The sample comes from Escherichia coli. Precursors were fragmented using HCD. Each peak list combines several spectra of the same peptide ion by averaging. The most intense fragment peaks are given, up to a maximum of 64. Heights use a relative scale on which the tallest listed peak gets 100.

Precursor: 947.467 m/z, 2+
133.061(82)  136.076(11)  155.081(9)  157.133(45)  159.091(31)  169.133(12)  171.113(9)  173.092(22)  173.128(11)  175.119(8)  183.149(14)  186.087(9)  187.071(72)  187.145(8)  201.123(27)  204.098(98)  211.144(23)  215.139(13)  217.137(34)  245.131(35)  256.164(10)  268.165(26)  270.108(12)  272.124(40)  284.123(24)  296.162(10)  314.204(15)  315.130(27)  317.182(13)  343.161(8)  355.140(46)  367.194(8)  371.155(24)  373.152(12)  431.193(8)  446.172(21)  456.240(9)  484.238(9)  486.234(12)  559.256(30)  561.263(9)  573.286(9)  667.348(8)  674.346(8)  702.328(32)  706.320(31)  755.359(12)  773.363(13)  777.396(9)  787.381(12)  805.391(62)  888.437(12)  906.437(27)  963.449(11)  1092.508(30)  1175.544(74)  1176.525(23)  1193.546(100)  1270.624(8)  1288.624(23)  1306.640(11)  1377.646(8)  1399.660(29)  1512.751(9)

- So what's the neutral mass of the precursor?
  It is 1892.919 Da, since (m/z − 1.00728) × 2 gives that value.

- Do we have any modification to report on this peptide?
  Nope.

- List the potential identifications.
  LMGEQFVTGETIAEALAN
Certainty: almost certain, 99%

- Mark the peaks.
  y1 = 133.061, y2 = 204.098, y3 = 317.182, b2 = 245.131, b4 = 431.193, b5 = 559.256, b6 = 706.320, b7 = 805.391, b8 = 906.437, b9 = 963.449, b10 = 1092.508, b11 = 1193.546, b12 = 1306.640, y2-H2O = 186.087, y2-NH3 = 187.071, b7-H2O = 787.381, b8-H2O = 888.437, b11-H2O = 1175.544, b11-NH3 = 1176.525, b12-H2O = 1288.624, a2 = 217.137, a7 = 777.396, int VT-CO = 173.128, int TI-CO = 187.145, int VT = 201.123, int TI = 215.139, int ALA = 256.164, int AEA = 272.124, int GEQ = 315.130, int MGEQ = 446.172

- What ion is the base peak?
  m/z 1193.546, ion b11, the first 11 residues (LMGEQFVTGET), charge 1+.